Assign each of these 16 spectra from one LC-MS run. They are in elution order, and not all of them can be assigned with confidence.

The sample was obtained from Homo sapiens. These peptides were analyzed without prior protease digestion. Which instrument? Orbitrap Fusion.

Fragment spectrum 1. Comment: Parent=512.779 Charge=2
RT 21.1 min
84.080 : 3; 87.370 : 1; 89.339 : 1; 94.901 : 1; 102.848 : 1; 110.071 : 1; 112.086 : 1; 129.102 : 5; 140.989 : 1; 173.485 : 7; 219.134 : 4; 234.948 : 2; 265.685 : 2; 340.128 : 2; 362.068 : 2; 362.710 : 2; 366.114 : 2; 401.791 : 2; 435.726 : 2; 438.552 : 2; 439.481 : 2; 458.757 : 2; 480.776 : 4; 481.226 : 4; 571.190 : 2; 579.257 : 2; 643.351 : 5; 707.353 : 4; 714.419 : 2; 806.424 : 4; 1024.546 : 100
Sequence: no reliable match
Observed mass: 1023.543 Da

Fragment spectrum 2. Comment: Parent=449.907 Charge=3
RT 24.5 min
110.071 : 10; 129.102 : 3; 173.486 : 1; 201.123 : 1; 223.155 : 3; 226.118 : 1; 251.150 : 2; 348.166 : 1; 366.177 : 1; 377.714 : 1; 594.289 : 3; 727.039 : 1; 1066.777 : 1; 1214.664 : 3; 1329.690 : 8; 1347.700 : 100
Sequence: HLDIDHNKKID
Reliability: high, 90%
Share of listed intensity explained: 88%
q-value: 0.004
Protein match: Filaggrin (FLG, P20930)
Protein positions: 60-70
Observed mass: 1346.699 Da
Matched peaks:
- 377.714: y6++
- 251.150: b2
- 366.177: b3
- 594.289: b5
- 1214.664: b10
- 348.166: b3-H2O
- 223.155: a2
- 1347.700: precursor
- 110.071: imm. H

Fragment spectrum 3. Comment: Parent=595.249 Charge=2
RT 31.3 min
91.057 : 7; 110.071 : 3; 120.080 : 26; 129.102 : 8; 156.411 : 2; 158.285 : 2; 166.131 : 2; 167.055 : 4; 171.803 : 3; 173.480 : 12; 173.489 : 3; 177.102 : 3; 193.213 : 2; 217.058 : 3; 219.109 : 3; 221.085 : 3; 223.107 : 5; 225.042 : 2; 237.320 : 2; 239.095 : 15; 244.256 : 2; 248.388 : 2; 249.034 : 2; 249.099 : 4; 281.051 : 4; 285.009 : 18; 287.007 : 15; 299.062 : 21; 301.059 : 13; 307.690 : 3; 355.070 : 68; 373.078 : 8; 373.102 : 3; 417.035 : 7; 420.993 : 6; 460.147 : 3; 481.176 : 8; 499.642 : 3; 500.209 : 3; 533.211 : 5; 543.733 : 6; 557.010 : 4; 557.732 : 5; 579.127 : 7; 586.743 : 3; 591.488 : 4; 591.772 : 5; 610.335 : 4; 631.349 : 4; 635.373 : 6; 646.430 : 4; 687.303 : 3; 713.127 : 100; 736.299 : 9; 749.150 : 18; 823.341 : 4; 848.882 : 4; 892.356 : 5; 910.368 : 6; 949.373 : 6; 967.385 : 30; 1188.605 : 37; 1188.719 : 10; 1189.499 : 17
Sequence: (-17.03)-QHGTGSGQSSGFG
Reliability: high, 95%
Share of listed intensity explained: 18%
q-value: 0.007
Protein match: Filaggrin-2 (FLG2, Q5D862)
Protein positions: 1053-1065
Observed mass: 1188.483 Da
Matched peaks:
- 223.107: y2
- 249.099: b2
- 736.299: b8
- 823.341: b9
- 910.368: b10
- 967.385: b11
- 557.732: b12++
- 533.211: b6-H2O
- 892.356: b10-H2O
- 949.373: b11-H2O
- 586.743: precursor-NH3++
- 110.071: imm. H
- 120.080: imm. F

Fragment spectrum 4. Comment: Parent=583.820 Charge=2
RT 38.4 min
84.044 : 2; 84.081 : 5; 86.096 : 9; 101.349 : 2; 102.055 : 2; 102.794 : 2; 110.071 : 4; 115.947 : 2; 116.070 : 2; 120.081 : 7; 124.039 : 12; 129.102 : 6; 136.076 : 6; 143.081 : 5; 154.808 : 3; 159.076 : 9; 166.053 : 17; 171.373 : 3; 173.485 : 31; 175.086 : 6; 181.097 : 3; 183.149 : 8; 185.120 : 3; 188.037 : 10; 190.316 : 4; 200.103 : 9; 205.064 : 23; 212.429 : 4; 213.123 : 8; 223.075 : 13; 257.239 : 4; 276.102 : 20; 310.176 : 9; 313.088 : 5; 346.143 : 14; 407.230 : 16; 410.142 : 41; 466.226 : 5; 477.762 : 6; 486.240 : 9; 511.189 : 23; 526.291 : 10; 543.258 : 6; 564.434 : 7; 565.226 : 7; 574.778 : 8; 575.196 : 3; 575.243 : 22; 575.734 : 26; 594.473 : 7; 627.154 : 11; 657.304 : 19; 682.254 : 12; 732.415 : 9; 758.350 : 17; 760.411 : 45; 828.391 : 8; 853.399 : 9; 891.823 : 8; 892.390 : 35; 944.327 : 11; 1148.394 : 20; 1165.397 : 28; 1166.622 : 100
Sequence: no reliable match
Observed mass: 1165.625 Da

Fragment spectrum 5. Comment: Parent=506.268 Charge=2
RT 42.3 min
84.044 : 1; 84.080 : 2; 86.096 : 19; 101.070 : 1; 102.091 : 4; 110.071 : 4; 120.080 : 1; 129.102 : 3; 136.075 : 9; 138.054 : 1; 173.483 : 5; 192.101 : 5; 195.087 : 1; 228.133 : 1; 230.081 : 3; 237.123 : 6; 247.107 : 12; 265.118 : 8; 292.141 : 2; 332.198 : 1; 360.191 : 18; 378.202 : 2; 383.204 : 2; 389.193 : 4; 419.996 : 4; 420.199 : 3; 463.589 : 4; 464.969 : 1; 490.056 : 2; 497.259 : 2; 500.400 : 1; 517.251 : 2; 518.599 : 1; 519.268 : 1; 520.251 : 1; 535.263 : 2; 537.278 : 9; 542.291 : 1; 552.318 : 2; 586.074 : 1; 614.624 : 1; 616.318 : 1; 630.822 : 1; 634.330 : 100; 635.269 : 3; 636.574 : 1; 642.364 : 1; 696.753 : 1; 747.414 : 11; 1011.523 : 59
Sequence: unidentified
Observed mass: 1010.521 Da

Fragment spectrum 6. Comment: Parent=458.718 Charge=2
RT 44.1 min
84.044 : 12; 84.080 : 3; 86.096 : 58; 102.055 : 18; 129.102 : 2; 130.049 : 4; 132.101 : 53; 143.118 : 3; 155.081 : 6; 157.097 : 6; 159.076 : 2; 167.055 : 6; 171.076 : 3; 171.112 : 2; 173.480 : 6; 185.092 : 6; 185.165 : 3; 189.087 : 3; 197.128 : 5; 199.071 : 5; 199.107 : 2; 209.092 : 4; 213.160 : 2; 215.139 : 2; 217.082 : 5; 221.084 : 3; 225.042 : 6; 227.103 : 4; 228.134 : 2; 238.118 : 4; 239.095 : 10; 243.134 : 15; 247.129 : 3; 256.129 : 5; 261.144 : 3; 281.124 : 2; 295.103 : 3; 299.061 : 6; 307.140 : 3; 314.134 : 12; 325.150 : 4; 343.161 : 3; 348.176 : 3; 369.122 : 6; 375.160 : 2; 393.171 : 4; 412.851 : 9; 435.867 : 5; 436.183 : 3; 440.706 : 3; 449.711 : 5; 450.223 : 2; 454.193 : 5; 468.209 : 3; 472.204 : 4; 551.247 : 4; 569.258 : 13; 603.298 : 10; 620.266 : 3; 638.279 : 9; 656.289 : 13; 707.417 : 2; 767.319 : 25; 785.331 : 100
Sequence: SPEPGTSEL
Reliability: very high, 98%
Share of listed intensity explained: 77%
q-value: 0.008
Protein match: B-cell lymphoma/leukemia 11B (BCL11B, Q9C0K0)
Protein positions: 497-505
Observed mass: 915.421 Da
Matched peaks:
- 132.101: y1
- 261.144: y2
- 348.176: y3
- 603.298: y6
- 185.092: b2
- 314.134: b3
- 468.209: b5
- 569.258: b6
- 656.289: b7
- 785.331: b8
- 243.134: y2-H2O
- 551.247: b6-H2O
- 638.279: b7-H2O
- 767.319: b8-H2O
- 157.097: a2
- 449.711: precursor-H2O++
- 155.081: int. PG
- 159.076: int. GT
- 171.076: int. TS-H2O
- 189.087: int. TS
- 199.071: int. SE-H2O
- 199.107: int. PE-CO
- 209.092: int. PE-H2O
- 217.082: int. SE
- 227.103: int. PE
- 238.118: int. PGT-H2O
- 256.129: int. PGT
- 343.161: int. PGTS
- 472.204: int. PGTSE
- 84.044: imm. E-H2O
- 86.096: imm. L/I
- 102.055: imm. E

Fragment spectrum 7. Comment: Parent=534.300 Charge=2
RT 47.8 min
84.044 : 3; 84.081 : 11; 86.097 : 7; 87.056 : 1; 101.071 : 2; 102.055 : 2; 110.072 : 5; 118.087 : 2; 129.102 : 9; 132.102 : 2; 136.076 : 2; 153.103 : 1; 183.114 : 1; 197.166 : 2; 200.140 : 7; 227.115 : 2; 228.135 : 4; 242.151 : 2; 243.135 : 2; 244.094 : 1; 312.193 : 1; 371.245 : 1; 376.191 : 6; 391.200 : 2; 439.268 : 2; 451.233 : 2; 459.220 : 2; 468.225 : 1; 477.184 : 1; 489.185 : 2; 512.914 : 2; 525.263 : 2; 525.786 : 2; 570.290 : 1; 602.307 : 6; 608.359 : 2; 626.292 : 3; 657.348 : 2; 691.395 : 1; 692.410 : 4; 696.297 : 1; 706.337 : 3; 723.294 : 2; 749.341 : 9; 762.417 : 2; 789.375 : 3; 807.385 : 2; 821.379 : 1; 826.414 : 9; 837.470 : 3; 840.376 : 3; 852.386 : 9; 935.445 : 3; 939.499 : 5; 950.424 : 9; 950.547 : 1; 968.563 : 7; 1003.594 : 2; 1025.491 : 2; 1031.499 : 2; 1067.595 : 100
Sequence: KIALEHPM(+15.99)L
Reliability: low, 60%
Observed mass: 1066.585 Da
Matched peaks:
- 132.102: y1
- 376.191: y3
- 826.414: y7
- 939.499: y8
- 692.410: b6
- 312.193: y3-CH4SO
- 762.417: y7-CH4SO
- 525.786: precursor-NH3++
- 1067.595: precursor
- 84.044: imm. E-H2O
- 84.081: imm. K-NH3
- 86.097: imm. L/I
- 102.055: imm. E
- 110.072: imm. H
Probable second peptide in the scan: NIYSTQNEV [z=2] - y1 118.087, b2 228.135, b3 391.200, b7 821.379, y7 840.376, b8 950.424

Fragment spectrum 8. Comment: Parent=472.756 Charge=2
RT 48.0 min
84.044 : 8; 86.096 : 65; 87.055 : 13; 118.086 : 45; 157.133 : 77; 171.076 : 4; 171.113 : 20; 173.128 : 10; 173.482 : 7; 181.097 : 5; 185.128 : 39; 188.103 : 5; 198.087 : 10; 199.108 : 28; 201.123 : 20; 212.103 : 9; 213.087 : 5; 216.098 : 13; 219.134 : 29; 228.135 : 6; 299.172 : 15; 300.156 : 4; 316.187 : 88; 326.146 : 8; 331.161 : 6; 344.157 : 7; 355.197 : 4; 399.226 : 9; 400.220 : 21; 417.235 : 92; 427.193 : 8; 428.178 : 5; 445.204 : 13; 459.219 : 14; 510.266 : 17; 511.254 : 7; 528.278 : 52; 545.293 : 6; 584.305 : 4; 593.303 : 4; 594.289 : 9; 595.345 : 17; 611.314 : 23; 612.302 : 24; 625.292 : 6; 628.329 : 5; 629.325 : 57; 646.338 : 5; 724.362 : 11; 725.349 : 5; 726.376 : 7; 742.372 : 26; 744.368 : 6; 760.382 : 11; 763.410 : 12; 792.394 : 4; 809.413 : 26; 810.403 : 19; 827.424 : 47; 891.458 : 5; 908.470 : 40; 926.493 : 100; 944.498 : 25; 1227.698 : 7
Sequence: AINTQEVAV
Reliability: high, 90%
Share of listed intensity explained: 54%
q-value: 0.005
Protein match: Huntingtin-interacting protein 1 (HIP1, O00291)
Protein positions: 47-55
Observed mass: 943.497 Da
Matched peaks:
- 118.086: y1
- 417.235: y4
- 545.293: y5
- 646.338: y6
- 760.382: y7
- 185.128: b2
- 299.172: b3
- 400.220: b4
- 528.278: b5
- 827.424: b8
- 171.113: y2-H2O
- 399.226: y4-H2O
- 628.329: y6-H2O
- 742.372: y7-H2O
- 510.266: b5-H2O
- 511.254: b5-NH3
- 809.413: b8-H2O
- 810.403: b8-NH3
- 157.133: a2
- 944.498: precursor
- 188.103: int. NT-CO
- 198.087: int. NT-H2O
- 216.098: int. NT
- 228.135: int. IN
- 300.156: int. EVA
- 326.146: int. NTQ-H2O
- 344.157: int. NTQ
- 84.044: imm. E-H2O
- 86.096: imm. L/I
- 87.055: imm. N

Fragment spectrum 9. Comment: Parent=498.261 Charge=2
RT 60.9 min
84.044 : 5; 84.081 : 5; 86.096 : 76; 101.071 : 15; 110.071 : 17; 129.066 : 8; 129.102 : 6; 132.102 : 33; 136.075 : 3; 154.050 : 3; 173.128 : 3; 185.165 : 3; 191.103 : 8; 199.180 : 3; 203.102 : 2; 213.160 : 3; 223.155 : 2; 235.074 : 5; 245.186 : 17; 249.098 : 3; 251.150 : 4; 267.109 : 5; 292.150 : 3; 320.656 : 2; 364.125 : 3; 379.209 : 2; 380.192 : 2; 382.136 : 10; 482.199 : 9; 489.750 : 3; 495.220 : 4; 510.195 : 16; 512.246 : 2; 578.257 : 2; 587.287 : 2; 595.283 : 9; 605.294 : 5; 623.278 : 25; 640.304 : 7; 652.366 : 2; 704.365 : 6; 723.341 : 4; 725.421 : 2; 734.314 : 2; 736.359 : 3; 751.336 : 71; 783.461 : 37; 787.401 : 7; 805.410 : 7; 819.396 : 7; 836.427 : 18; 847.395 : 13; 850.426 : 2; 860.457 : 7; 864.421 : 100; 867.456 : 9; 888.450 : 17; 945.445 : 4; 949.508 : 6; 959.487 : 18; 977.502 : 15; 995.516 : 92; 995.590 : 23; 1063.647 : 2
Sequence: GADEHLQLI
Reliability: high, 90%
Share of listed intensity explained: 72%
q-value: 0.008
Protein match: Replication factor C subunit 4 (RFC4, P35249)
Protein positions: 341-349
Observed mass: 994.507 Da
Matched peaks:
- 132.102: y1
- 245.186: y2
- 867.456: y7
- 129.066: b2
- 510.195: b5
- 623.278: b6
- 751.336: b7
- 864.421: b8
- 850.426: y7-NH3
- 734.314: b7-NH3
- 847.395: b8-NH3
- 101.071: a2
- 482.199: a5
- 595.283: a6
- 723.341: a7
- 836.427: a8
- 489.750: precursor-NH3++
- 995.516: precursor
- 223.155: int. HL-CO
- 249.098: int. EH-H2O
- 251.150: int. HL
- 267.109: int. EH
- 364.125: int. DEH-H2O
- 379.209: int. HLQ
- 380.192: int. EHL
- 382.136: int. DEH
- 495.220: int. DEHL
- 84.044: imm. E-H2O
- 86.096: imm. L/I
- 110.071: imm. H

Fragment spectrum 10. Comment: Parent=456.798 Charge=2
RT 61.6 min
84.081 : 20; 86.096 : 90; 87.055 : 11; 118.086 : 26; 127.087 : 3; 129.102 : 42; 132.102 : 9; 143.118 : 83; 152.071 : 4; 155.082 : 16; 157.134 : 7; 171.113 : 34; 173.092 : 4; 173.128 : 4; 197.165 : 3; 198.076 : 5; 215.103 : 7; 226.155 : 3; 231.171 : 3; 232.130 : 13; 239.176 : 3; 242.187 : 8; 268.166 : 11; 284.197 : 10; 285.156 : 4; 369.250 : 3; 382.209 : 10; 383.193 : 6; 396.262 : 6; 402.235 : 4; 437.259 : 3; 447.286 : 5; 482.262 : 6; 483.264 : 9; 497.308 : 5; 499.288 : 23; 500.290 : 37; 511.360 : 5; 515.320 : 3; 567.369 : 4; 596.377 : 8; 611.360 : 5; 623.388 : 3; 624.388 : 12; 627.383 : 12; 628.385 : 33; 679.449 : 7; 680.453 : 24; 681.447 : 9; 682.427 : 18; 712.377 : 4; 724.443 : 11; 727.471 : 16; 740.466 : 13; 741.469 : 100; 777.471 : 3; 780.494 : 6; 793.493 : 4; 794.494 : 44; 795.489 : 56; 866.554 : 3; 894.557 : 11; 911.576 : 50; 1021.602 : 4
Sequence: KVAVIGGGLV
Reliability: moderate, 70%
Observed mass: 911.581 Da
Matched peaks:
- 118.086: y1
- 231.171: y2
- 402.235: y5
- 515.320: y6
- 511.360: b5
- 682.427: b8
- 84.081: imm. K-NH3
- 86.096: imm. L/I
Probable second peptide in the scan: GLLKPGLNV [z=2] - b2 171.113, y2 232.130, b3 284.197, y5 499.288, y6 627.383, b7 679.449, y7 740.466, b8 793.493

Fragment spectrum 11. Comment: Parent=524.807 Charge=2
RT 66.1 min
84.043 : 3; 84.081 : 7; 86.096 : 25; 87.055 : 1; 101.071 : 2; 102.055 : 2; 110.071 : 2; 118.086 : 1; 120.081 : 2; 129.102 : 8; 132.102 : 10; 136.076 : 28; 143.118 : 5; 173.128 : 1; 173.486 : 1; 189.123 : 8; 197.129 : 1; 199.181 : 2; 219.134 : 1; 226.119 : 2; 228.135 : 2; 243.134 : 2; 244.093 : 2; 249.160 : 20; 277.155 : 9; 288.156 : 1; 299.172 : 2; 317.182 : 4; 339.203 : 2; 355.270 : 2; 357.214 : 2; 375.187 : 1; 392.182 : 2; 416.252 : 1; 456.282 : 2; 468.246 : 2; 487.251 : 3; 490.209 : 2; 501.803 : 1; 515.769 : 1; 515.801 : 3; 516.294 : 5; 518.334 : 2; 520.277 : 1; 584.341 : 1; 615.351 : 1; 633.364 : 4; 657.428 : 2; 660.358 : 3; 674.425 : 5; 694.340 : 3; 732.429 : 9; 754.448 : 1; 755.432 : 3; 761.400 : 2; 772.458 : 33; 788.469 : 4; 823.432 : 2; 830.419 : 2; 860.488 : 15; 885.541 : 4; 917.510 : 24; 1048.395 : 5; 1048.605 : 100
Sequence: YIDKLVQGI
Reliability: very high, 99%
Share of listed intensity explained: 81%
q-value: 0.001
Protein match: Serine/threonine-protein kinase Chk1 (CHEK1, O14757)
Protein positions: 334-342
Observed mass: 1047.599 Da
Matched peaks:
- 132.102: y1
- 189.123: y2
- 317.182: y3
- 416.252: y4
- 657.428: y6
- 772.458: y7
- 885.541: y8
- 277.155: b2
- 392.182: b3
- 520.277: b4
- 633.364: b5
- 732.429: b6
- 860.488: b7
- 917.510: b8
- 299.172: y3-H2O
- 754.448: y7-H2O
- 755.432: y7-NH3
- 615.351: b5-H2O
- 249.160: a2
- 515.801: precursor-H2O++
- 516.294: precursor-NH3++
- 1048.605: precursor
- 228.135: int. VQ
- 357.214: int. IDK
- 456.282: int. DKLV
- 84.043: imm. Q-NH3
- 84.081: imm. K-NH3
- 86.096: imm. L/I
- 101.071: imm. Q
- 136.076: imm. Y
Probable second peptide in the scan: KLLYGVNEI [z=2] - b3 355.270, y3 375.187, b4 518.334, b6 674.425, y6 694.340, b7 788.469

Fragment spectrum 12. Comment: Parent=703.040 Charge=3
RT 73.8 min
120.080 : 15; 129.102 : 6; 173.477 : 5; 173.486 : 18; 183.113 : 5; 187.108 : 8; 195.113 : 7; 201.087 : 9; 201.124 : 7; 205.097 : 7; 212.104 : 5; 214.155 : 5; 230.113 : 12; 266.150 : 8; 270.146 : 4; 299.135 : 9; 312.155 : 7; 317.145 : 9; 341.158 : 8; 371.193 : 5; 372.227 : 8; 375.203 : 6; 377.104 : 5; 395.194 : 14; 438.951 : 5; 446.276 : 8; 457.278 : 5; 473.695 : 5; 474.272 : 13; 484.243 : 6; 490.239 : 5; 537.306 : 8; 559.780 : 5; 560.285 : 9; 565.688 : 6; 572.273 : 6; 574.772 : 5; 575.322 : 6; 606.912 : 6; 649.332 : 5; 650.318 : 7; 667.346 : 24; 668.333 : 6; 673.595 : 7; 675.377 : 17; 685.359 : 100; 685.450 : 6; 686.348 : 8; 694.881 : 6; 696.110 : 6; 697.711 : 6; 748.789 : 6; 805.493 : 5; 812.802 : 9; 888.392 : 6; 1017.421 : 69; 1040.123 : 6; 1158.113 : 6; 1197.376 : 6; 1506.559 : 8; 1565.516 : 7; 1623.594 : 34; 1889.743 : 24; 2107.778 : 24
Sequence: none found
Observed mass: 2106.098 Da

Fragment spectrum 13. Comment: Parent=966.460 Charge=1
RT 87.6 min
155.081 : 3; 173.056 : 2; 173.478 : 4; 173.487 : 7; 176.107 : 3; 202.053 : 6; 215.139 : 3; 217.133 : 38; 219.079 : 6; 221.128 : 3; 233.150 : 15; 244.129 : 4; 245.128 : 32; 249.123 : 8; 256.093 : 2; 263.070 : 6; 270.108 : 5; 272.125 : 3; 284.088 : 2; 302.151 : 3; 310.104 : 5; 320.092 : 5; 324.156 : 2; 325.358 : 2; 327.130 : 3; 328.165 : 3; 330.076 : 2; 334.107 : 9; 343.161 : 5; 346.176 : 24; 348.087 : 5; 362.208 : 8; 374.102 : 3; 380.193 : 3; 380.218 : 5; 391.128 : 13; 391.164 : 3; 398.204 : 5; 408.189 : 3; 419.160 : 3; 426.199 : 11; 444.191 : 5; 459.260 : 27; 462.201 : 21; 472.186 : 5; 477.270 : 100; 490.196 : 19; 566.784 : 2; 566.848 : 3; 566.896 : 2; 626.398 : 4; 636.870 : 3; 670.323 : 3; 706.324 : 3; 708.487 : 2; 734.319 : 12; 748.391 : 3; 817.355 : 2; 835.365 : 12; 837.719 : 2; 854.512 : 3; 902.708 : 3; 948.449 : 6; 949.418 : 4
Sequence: AM(+15.99)DGVPFTL
Reliability: very high, 99%
Share of listed intensity explained: 80%
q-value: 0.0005
Protein match: Multivesicular body subunit 12A (MVB12A, Q96EY5)
Protein positions: 214-222
Observed mass: 965.453 Da
Matched peaks:
- 233.150: y2
- 380.218: y3
- 477.270: y4
- 748.391: y7
- 219.079: b2
- 334.107: b3
- 391.128: b4
- 490.196: b5
- 734.319: b7
- 835.365: b8
- 215.139: y2-H2O
- 362.208: y3-H2O
- 459.260: y4-H2O
- 155.081: b2-CH4SO
- 270.108: b3-CH4SO
- 327.130: b4-CH4SO
- 426.199: b5-CH4SO
- 472.186: b5-H2O
- 670.323: b7-CH4SO
- 817.355: b8-H2O
- 462.201: a5
- 706.324: a7
- 948.449: precursor-H2O
- 173.056: int. DG
- 217.133: int. PF-CO
- 221.128: int. FT-CO
- 245.128: int. PF
- 249.123: int. FT
- 263.070: int. M(+15.99)D
- 272.125: int. DGV
- 320.092: int. M(+15.99)DG
- 328.165: int. PFT-H2O
- 346.176: int. PFT
- 419.160: int. M(+15.99)DGV

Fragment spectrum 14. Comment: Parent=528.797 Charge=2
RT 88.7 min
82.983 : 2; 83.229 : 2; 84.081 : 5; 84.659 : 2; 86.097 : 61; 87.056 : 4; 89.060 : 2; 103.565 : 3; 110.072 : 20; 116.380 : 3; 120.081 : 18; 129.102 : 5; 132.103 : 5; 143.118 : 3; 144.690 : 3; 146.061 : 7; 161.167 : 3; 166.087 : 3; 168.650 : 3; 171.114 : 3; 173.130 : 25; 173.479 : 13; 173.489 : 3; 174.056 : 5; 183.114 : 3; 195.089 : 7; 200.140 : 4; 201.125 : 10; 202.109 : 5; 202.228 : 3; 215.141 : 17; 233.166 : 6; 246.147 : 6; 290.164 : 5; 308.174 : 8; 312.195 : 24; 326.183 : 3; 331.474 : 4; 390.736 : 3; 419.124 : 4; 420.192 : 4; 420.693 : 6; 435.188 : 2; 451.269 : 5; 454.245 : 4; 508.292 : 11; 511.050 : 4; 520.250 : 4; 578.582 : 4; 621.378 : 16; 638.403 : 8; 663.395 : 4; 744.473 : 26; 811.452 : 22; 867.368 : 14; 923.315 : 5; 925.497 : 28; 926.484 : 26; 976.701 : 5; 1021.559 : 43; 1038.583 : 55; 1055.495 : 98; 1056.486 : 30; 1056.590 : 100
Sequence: unidentified
Observed mass: 1055.579 Da

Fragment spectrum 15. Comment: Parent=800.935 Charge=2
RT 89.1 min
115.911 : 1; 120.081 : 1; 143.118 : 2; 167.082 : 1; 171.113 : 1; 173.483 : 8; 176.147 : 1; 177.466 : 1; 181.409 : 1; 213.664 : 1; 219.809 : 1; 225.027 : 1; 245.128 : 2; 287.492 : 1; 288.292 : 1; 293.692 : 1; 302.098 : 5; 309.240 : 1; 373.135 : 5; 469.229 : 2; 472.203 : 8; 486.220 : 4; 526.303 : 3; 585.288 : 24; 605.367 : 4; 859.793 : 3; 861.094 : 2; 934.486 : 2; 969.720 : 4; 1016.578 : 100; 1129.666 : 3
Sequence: AVDDAIPSLNPFLTK
Reliability: high, 90%
Share of listed intensity explained: 76%
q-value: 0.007
Protein match: Phosphatidylinositol-binding clathrin assembly protein (PICALM, Q13492)
Protein positions: 428-442
Observed mass: 1599.855 Da
Matched peaks:
- 605.367: y5
- 1016.578: y9
- 1129.666: y10
- 171.113: b2
- 472.203: b5
- 585.288: b6
- 143.118: a2
- 245.128: int. PF
- 302.098: int. DDA
- 120.081: imm. F

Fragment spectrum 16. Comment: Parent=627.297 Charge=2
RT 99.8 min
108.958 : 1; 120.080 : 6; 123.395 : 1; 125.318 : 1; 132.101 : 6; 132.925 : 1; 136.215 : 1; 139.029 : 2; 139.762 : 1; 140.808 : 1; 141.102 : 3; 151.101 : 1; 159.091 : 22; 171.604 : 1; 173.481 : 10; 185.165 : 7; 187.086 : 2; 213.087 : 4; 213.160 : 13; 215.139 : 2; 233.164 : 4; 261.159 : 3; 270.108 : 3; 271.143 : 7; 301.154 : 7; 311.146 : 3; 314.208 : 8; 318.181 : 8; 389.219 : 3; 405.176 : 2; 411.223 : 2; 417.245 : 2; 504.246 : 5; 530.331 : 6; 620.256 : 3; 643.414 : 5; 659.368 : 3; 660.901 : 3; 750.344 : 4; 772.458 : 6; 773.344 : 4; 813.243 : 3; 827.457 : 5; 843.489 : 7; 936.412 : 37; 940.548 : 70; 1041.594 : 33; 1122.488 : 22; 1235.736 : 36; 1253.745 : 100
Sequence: FIQDPDGYWI
Reliability: high, 95%
Share of listed intensity explained: 26%
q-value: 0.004
Protein match: Lactoylglutathione lyase (GLO1, Q04760)
Protein positions: 163-172
Observed mass: 1252.579 Da
Matched peaks:
- 132.101: y1
- 318.181: y2
- 750.344: y6
- 261.159: b2
- 389.219: b3
- 504.246: b4
- 773.344: b7
- 936.412: b8
- 1122.488: b9
- 233.164: a2
- 270.108: int. PDG
- 120.080: imm. F
- 159.091: imm. W